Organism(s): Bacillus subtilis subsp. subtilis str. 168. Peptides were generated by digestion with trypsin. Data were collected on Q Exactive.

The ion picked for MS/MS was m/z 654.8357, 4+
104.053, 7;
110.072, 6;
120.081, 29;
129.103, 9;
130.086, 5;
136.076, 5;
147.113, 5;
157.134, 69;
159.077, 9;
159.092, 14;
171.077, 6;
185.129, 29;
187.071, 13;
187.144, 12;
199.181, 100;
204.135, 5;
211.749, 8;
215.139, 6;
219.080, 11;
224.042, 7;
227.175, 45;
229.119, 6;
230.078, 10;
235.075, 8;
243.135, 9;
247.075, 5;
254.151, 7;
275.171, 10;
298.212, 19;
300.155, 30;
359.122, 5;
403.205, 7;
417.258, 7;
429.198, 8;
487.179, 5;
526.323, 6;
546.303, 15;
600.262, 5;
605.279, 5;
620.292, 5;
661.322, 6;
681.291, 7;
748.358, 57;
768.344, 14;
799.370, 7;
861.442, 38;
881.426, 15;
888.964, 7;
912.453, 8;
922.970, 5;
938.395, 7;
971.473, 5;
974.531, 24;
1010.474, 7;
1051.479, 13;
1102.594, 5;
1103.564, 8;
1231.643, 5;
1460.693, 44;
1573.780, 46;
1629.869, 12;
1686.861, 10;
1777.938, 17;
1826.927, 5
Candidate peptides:
1. LIAIDMDGTLLNDEQLISDENRK - 99%
Error: +0.9 ppm
Explained intensity: 71%
Bond coverage: 15 of 22
Neutral mass: 2615.314 Da
Stretches of unproven order: I4-D5, M6-D7, G8-T9, N12-E14, N21-R22
Annotated peaks:
199.181 → a2
157.134 → internal IA-CO
748.358 → y6
1573.780 → y13
227.175 → b2
1460.693 → y12
861.442 → y7
300.155 → internal AID
185.129 → internal IA
974.531 → y8
298.212 → b3
546.303 → y4
187.144 → internal TL-CO
219.080 → internal DM-CO
230.078 → internal ND
1686.861 → y14
129.103 → y1-H2O
159.077 → internal GT
912.453 → b9-H2O
417.258 → y3
104.053 → Imm-M
215.139 → internal TL
661.322 → y5
526.323 → b5
229.119 → internal ID
1826.927 → y16-H2O
247.075 → internal DM
1102.594 → y9
147.113 → y1
922.970 → y16++
359.122 → internal NDE
130.086 → y1-NH3
487.179 → internal NDEQ
971.473 → y17-H2O++